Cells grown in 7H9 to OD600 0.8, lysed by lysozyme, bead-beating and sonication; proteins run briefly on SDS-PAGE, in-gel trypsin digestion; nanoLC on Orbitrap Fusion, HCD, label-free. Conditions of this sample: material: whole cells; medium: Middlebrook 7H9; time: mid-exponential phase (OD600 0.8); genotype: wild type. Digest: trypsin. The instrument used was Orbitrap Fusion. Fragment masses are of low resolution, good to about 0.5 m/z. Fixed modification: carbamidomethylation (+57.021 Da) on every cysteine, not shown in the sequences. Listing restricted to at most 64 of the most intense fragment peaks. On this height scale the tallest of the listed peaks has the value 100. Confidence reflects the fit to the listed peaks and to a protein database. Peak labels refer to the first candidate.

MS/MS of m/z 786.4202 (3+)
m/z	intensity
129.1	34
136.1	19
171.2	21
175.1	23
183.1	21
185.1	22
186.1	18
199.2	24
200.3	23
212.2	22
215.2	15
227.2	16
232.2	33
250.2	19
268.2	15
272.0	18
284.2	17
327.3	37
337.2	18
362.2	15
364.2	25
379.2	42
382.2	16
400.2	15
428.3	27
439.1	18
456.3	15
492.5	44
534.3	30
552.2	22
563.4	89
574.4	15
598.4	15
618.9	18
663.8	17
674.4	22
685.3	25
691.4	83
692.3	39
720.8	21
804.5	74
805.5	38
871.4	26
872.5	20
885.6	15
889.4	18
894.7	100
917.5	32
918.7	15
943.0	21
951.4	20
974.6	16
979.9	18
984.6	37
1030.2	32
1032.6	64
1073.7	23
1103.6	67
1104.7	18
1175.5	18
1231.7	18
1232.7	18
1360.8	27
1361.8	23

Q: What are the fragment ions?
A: 175.1 (y(1)), 232.2 (y(2)), 379.2 (y(3)), 492.5 (y(4)), 563.4 (y(5)), 691.4 (y(6)), 804.5 (y(7)), 917.5 (y(8)), 1032.6 (y(9)), 1103.6 (y(10)), 1231.7 (y(11)), 1360.8 (y(12)), 894.7 (y(16)^2+), 951.4 (y(17)^2+), 979.9 (y(18)^2+), 1030.2 (y(19)^2+), 1073.7 (y(20)^2+), 212.2 (b(3)), 400.2 (b(5)), 720.8 (b(15)^2+), 215.2 (y(2)-17), 362.2 (y(3)-17), 674.4 (y(6)-17), 885.6 (y(16)-18^2+), 382.2 (b(5)-18), 439.1 (b(6)-18), 618.9 (b(13)-18^2+), 552.2 (b(7)-18 or y(10)^2+), 692.3 (y(6) isotope), 805.5 (y(7) isotope), 918.7 (y(8) isotope), 1104.7 (y(10) isotope), 1361.8 (y(12) isotope)

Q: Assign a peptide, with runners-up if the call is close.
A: GGPSTGLPTKTEQADLLQALFGR
Confidence in the match: confident

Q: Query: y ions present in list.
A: y1, y2, y3, y4, y5, y6, y7, y8, y9, y10, y11, y12, y16, y17, y18, y19 and y20.